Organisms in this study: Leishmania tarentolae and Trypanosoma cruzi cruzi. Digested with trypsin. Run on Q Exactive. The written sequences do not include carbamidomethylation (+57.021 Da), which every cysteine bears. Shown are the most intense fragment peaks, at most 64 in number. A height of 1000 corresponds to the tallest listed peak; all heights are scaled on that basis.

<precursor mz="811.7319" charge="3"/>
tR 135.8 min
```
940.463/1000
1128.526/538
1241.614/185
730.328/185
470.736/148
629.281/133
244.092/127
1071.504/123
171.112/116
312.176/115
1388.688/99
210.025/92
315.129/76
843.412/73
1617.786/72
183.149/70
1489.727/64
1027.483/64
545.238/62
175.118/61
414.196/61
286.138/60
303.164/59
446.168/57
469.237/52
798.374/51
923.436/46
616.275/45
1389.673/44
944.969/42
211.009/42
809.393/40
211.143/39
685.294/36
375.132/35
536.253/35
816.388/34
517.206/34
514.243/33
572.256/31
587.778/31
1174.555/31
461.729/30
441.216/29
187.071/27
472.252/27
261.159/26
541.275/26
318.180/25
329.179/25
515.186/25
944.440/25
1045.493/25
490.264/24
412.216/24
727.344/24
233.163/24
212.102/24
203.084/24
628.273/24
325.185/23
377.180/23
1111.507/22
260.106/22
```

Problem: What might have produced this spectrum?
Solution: VADQMASIGATFLGMPLTGMEHR (prob. 0.99)

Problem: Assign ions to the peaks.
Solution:
- 175.12: y1
- 312.18: y2
- 441.22: y3
- 572.26: y4
- 629.28: y5
- 730.33: y6
- 843.41: y7
- 940.46: y8
- 470.74: y8^2
- 1071.50: y9
- 536.25: y9^2
- 1128.53: y10
- 1241.61: y11
- 1388.69: y12
- 1489.73: y13
- 1617.79: y15
- 809.39: y15^2
- 944.97: y18^2
- 171.11: b2
- 286.14: b3
- 414.20: b4
- 545.24: b5
- 616.28: b6
- 816.39: b8
- 944.44: b10
- 1045.49: b11
- 923.44: y8-17
- 461.73: y8-18^2
- 1111.51: y10-17
- 685.29: b7-18
- 798.37: b8-18
- 1027.48: b11-18
- 1174.56: b12-18
- 183.15: int(PL-28)
- 187.07: int(AD)
- 203.08: int(MA)
- 211.14: int(PL)
- 233.16: int(FL-28)
- 244.09: int(DQ)
- 260.11: int(QM)
- 261.16: int(FL)
- 315.13: int(ADQ)
- 318.18: int(FLG)
- 329.18: int(ASIG)
- 375.13: int(DQM)
- 377.18: int(GATF)
- 446.17: int(ADQM)